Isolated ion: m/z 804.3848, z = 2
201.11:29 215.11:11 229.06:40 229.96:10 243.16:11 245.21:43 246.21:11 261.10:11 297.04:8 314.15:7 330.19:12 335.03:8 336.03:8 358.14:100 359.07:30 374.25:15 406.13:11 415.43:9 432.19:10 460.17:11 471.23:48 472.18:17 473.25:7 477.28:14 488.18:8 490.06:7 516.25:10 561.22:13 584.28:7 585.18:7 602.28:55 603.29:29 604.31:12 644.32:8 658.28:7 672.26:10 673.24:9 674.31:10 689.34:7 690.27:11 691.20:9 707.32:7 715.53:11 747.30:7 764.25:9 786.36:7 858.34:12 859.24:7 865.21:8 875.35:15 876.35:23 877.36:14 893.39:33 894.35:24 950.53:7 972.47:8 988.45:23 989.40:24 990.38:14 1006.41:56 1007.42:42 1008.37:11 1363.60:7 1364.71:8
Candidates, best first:
1) YGNAATEGEIPMELL, confident
Modifications: none; Chemical formula: C70H110N16O25S; Explained intensity: 50%; Termini: one end was not made by the enzyme; Residues the ladder does not order: Y1-N3, T6-E7, P11-M12
Annotated peaks: {"b_10": 1006.41, "y_5": 602.28, "y_2": 245.21, "b_10 iso1": 1007.42, "b_9": 893.39, "y_5 iso1": 603.29, "b_10-NH3": 989.40, "b_9 iso1": 894.35, "b_9-NH3": 876.35, "b_10-H2O": 988.45, "b_9-H2O": 875.35, "y_3": 374.25, "b_9-NH3 iso1": 877.36, "b_5": 477.28, "b_10-NH3 iso1": 990.38, "b_6-NH3": 561.22, "b_7-NH3": 690.27, "b_4": 406.13, "y_6": 715.53, "b_5-NH3": 460.17, "b_8": 764.25, "b_3": 335.03, "y_4-NH3": 488.18, "b_7": 707.32, "y_5-H2O": 584.28, "b_13": 1363.60, "b_7-H2O": 689.34, "b_8-NH3": 747.30}

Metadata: In terms of species, the sample is from Arabidopsis thaliana. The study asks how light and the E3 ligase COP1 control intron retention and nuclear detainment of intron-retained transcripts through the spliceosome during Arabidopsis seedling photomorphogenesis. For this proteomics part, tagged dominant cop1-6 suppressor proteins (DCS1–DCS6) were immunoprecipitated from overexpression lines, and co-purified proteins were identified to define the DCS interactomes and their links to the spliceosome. Sample details: genotype: DCS5 overexpression (YFP tag); treatment: immunoprecipitation bait DCS5 (YFP tag). The protein sample was treated with trypsin for digestion. Instrument = Orbitrap Fusion; fragmentation = HCD. Fragment tolerance: 0.5 m/z.